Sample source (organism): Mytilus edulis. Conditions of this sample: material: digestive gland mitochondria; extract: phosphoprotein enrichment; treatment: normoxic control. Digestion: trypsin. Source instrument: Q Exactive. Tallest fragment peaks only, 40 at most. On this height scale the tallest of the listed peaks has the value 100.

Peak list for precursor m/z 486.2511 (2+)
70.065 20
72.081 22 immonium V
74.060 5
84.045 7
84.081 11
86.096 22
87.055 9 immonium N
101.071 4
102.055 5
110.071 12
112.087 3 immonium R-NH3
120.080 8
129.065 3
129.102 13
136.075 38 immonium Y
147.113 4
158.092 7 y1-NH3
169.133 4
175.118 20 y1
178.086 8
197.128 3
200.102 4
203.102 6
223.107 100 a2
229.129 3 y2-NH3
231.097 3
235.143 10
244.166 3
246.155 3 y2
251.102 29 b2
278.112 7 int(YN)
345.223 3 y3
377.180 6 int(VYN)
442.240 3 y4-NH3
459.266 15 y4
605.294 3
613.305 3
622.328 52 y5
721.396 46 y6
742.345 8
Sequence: SYVYNVAR 0.99
Theoretical neutral mass: 970.4872 Da; Matched intensity: 68%; Bond coverage: 6 of 7; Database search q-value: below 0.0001; Order taken from the database: S1-Y2